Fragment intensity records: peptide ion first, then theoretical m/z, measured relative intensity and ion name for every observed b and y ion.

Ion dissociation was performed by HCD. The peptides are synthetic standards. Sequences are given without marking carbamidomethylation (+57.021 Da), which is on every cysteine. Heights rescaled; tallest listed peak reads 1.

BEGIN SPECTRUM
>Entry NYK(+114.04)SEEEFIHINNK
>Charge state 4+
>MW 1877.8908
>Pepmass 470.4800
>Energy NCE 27
|m/z (Th)|abundance|Ion|
|:-:|:-:|:-:|
|147.113|0.21|y1|
|260.629|0.09|b3^2+|
|261.156|0.18|y2|
|278.114|0.23|b2|
|313.174|0.30|y5^2+|
|369.716|0.16|y6^2+|
|375.199|0.32|y3|
|443.251|0.41|y7^2+|
|488.283|0.37|y4|
|507.772|0.41|y8^2+|
|520.251|0.14|b3|
|534.602|0.52|y12^3+|
|572.293|0.74|y9^2+|
|588.957|0.54|y13^3+|
|625.342|1.00|y5|
|636.815|0.35|y10^2+|
|680.331|0.78|y11^2+|
|738.426|0.27|y6|
|885.494|0.14|y7|
END SPECTRUM

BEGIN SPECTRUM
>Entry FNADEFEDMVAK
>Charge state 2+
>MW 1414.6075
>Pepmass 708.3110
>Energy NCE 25
|m/z (Th)|abundance|Ion|
|:-:|:-:|:-:|
|147.113|0.08|y1|
|218.150|0.19|y2|
|262.119|0.85|b2|
|317.218|0.08|y3|
|333.156|0.24|b3|
|448.183|0.11|b4|
|448.259|0.08|y4|
|563.286|0.13|y5|
|577.225|0.07|b5|
|577.755|0.02|y10^2+|
|634.777|0.08|y11^2+|
|692.328|0.28|y6|
|724.294|0.02|b6|
|839.397|0.54|y7|
|968.439|0.39|y8|
|1083.466|0.60|y9|
|1099.404|0.02|b9|
|1154.503|1.00|y10|
|1198.472|0.02|b10|
|1268.546|0.14|y11|
END SPECTRUM

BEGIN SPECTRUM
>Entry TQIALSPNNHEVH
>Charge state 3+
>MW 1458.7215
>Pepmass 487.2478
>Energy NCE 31
|m/z (Th)|abundance|Ion|
|:-:|:-:|:-:|
|156.077|1.00|y1|
|230.114|0.31|b2|
|255.145|0.03|y2|
|343.198|0.03|b3|
|375.170|0.01|y6^2+|
|423.696|0.24|y7^2+|
|467.212|0.21|y8^2+|
|521.247|0.02|y4|
|523.754|0.06|y9^2+|
|559.273|0.10|y10^2+|
|615.815|0.06|y11^2+|
|635.290|0.02|y5|
|749.333|0.02|y6|
|846.385|0.13|y7|
|933.417|0.07|y8|
|1046.501|0.02|y9|
END SPECTRUM

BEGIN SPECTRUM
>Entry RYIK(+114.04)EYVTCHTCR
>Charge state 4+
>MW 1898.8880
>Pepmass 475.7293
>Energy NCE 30
|m/z (Th)|abundance|Ion|
|:-:|:-:|:-:|
|175.119|0.26|y1|
|287.132|0.17|y4^2+|
|320.172|0.36|b2|
|335.150|0.13|y2|
|338.200|0.16|b4^2+|
|367.147|0.33|y5^2+|
|402.722|0.06|b5^2+|
|417.671|1.00|y6^2+|
|433.256|0.83|b3|
|436.197|0.44|y3|
|443.220|0.13|b9^3+|
|467.205|0.89|y7^2+|
|484.253|0.05|b6^2+|
|489.887|0.13|y10^3+|
|548.737|0.97|y8^2+|
|573.256|0.44|y4|
|613.258|0.54|y9^2+|
|664.327|0.03|b9^2+|
|675.394|0.10|b4|
|733.287|0.31|y5|
|804.436|0.09|b5|
|834.335|0.72|y6|
|933.403|0.13|y7|
END SPECTRUM

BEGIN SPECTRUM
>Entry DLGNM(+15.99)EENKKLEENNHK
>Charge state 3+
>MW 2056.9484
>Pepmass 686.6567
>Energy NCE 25
|m/z (Th)|abundance|Ion|
|:-:|:-:|:-:|
|147.113|0.05|y1|
|229.118|0.22|b2|
|284.172|0.04|y2|
|286.140|0.13|b3|
|398.215|0.03|y3|
|442.217|0.03|y7^2+|
|512.258|0.06|y4|
|588.272|0.08|b10^2+|
|627.333|0.07|y10^2+|
|641.300|0.11|y5|
|644.814|0.08|b11^2+|
|709.335|0.03|b12^2+|
|770.343|0.23|y6|
|883.427|0.32|y7|
|886.915|0.10|y14^2+|
|887.899|0.07|b15^2+|
|915.426|1.00|y15^2+|
|956.429|0.06|b16^2+|
END SPECTRUM

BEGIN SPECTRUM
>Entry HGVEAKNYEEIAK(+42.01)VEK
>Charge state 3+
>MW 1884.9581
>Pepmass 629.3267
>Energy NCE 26
|m/z (Th)|abundance|Ion|
|:-:|:-:|:-:|
|147.113|0.19|y1|
|195.088|0.23|b2|
|276.155|0.16|y2|
|294.156|0.09|b3|
|311.669|0.02|b6^2+|
|368.690|0.17|b7^2+|
|375.224|0.14|y3|
|423.199|0.19|b4|
|450.222|0.26|b8^2+|
|494.236|0.24|b5|
|514.743|0.35|b9^2+|
|545.329|0.17|y4|
|575.803|0.03|y9^2+|
|579.265|0.26|b10^2+|
|616.366|0.47|y5|
|622.331|0.39|b6|
|635.807|0.22|b11^2+|
|671.325|0.09|b12^2+|
|696.872|0.03|y11^2+|
|729.451|0.37|y6|
|732.391|0.17|y12^2+|
|736.374|0.02|b7|
|756.378|0.25|b13^2+|
|796.912|0.16|y13^2+|
|805.912|0.13|b14^2+|
|846.446|0.27|y14^2+|
|858.493|0.65|y7|
|870.434|0.16|b15^2+|
|874.957|1.00|y15^2+|
|899.437|0.03|b8|
|987.536|0.52|y8|
|1028.480|0.03|b9|
|1150.599|0.28|y9|
|1157.522|0.02|b10|
|1264.642|0.13|y10|
END SPECTRUM

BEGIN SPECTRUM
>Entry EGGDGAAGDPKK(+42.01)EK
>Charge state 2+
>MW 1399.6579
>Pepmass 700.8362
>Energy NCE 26
|m/z (Th)|abundance|Ion|
|:-:|:-:|:-:|
|147.113|0.04|y1|
|244.093|0.07|b3|
|276.155|0.02|y2|
|359.120|0.09|b4|
|416.141|0.03|b5|
|446.261|0.12|y3|
|457.751|0.03|y8^2+|
|487.178|0.12|b6|
|521.780|0.31|y10^2+|
|558.215|0.11|b7|
|579.293|0.09|y11^2+|
|607.804|0.14|y12^2+|
|627.784|0.03|b13^2+|
|636.315|0.14|y13^2+|
|671.409|1.00|y5|
|730.264|0.38|b9|
|786.436|0.03|y6|
|843.457|0.38|y7|
|914.494|0.43|y8|
|985.531|0.08|y9|
|1042.553|0.13|y10|
|1125.517|0.02|b12|
|1254.560|0.04|b13|
END SPECTRUM

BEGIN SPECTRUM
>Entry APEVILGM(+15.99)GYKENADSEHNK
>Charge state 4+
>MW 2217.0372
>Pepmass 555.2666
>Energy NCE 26
|m/z (Th)|abundance|Ion|
|:-:|:-:|:-:|
|147.113|0.09|y1|
|169.097|0.43|b2|
|261.156|0.13|y2|
|298.140|0.39|b3|
|307.648|0.30|y5^2+|
|365.162|0.09|y6^2+|
|397.208|0.30|b4|
|398.215|0.22|y3|
|400.680|0.04|y7^2+|
|464.544|0.04|y12^3+|
|510.292|0.30|b5|
|513.556|0.13|y13^3+|
|527.257|0.09|y4|
|532.563|0.57|y14^3+|
|570.258|0.70|y15^3+|
|586.271|0.09|y10^2+|
|607.953|0.74|y16^3+|
|614.289|0.43|y5|
|623.376|0.09|b6|
|640.976|0.48|y17^3+|
|652.831|0.04|b12^2+|
|667.802|0.09|y11^2+|
|680.398|0.13|b7|
|683.990|0.30|y18^3+|
|696.313|0.57|y12^2+|
|709.853|0.09|b13^2+|
|716.341|0.35|y19^3+|
|729.316|0.30|y6|
|769.831|0.17|y13^2+|
|798.341|1.00|y14^2+|
|800.353|0.04|y7|
|802.885|0.04|b15^2+|
|854.883|0.74|y15^2+|
|911.425|0.30|y16^2+|
END SPECTRUM

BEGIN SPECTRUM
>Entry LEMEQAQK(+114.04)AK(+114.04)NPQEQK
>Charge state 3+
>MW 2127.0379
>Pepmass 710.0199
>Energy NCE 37
|m/z (Th)|abundance|Ion|
|:-:|:-:|:-:|
|147.113|0.20|y1|
|243.134|0.69|b2|
|275.171|0.15|y2|
|372.188|0.05|y6^2+|
|404.214|0.13|y3|
|532.273|0.09|y4|
|629.325|1.00|y5|
|743.368|0.36|y6|
|749.392|0.06|y11^2+|
|985.506|0.23|y7|
|1056.543|0.29|y8|
|1298.681|0.12|y9|
END SPECTRUM

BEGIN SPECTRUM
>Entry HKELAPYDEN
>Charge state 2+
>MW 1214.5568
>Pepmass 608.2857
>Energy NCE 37
|m/z (Th)|abundance|Ion|
|:-:|:-:|:-:|
|133.061|1.00|y1|
|262.103|0.11|y2|
|266.161|0.42|b2|
|290.166|0.02|b5^2+|
|338.692|0.32|b6^2+|
|395.204|0.25|b3|
|420.224|0.09|b7^2+|
|477.738|0.32|b8^2+|
|508.288|0.23|b4|
|540.194|0.02|y4|
|542.259|0.03|b9^2+|
|579.325|0.98|b5|
|637.246|0.19|y5|
|676.378|0.04|b6|
|839.441|0.10|b7|
|954.468|0.15|b8|
|1083.510|0.05|b9|
END SPECTRUM

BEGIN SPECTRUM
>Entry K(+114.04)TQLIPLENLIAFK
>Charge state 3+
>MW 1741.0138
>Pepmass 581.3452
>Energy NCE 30
|m/z (Th)|abundance|Ion|
|:-:|:-:|:-:|
|147.113|0.13|y1|
|293.171|0.04|b4^2+|
|294.181|0.14|y2|
|344.193|0.06|b2|
|349.713|0.03|b5^2+|
|365.218|0.18|y3|
|398.240|0.04|b6^2+|
|472.251|0.17|b3|
|478.302|0.12|y4|
|522.808|0.75|y9^2+|
|585.336|1.00|b4|
|591.386|0.05|y5|
|698.420|0.58|b5|
|705.429|0.15|y6|
|834.472|0.31|y7|
|908.556|0.04|b7|
|947.556|0.16|y8|
|1044.609|0.79|y9|
END SPECTRUM

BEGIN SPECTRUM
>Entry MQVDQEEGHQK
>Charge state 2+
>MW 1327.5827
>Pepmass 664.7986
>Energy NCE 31
|m/z (Th)|abundance|Ion|
|:-:|:-:|:-:|
|147.113|0.06|y1|
|260.106|1.00|b2|
|275.171|0.08|y2|
|359.175|0.11|b3|
|412.230|0.08|y3|
|469.252|0.21|y4|
|474.202|0.06|b4|
|485.715|0.07|y8^2+|
|535.249|0.09|y9^2+|
|598.294|0.16|y5|
|599.278|0.09|y10^2+|
|727.337|0.16|y6|
|855.396|0.16|y7|
|970.422|0.64|y8|
|1054.426|0.03|b9|
|1069.491|0.77|y9|
|1197.549|0.05|y10|
END SPECTRUM

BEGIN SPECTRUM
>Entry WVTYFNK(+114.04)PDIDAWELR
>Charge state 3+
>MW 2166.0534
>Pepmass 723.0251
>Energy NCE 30
|m/z (Th)|abundance|Ion|
|:-:|:-:|:-:|
|175.119|0.04|y1|
|286.155|0.24|b2|
|288.203|0.09|y2|
|387.203|0.07|b3|
|417.246|0.08|y3|
|557.780|0.14|y9^2+|
|603.325|0.13|y4|
|674.362|0.20|y5|
|678.849|0.15|y10^2+|
|697.334|0.02|b5|
|735.870|0.06|y11^2+|
|789.389|0.27|y6|
|809.405|0.11|y12^2+|
|811.377|0.02|b6|
|890.936|0.05|y13^2+|
|902.473|0.14|y7|
|941.460|0.13|y14^2+|
|990.994|0.02|y15^2+|
|1017.500|0.10|y8|
|1053.515|0.03|b7|
|1114.553|1.00|y9|
|1356.691|0.05|y10|
|1470.734|0.03|y11|
END SPECTRUM